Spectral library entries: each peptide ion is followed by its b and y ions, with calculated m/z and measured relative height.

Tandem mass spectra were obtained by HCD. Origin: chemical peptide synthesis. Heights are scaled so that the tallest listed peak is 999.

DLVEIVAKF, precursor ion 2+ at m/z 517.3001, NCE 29
166.086	210	y_1
229.118	999	b_2
294.181	150	y_2
328.187	260	b_3
365.218	160	y_3
403.245	150	y_7 2+
434.761	20	b_8 2+
457.229	190	b_4
464.287	190	y_4
570.313	130	b_5
577.371	300	y_5
669.382	100	b_6
706.413	639	y_6
740.419	70	b_7
805.482	529	y_7

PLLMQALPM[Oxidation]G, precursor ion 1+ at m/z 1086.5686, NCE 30
211.144	440	b_2
223.075	70	y_2
320.127	689	y_3
324.228	669	b_3
455.269	260	b_4
583.327	310	b_5
654.364	999	b_6
767.448	370	b_7

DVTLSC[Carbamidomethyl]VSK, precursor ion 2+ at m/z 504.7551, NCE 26
147.113	20	y_1
215.103	330	b_2
234.145	50	y_2
316.150	120	b_3
333.213	20	y_3
397.707	80	y_7 2+
493.244	50	y_4
580.276	430	y_5
693.360	250	y_6
794.408	999	y_7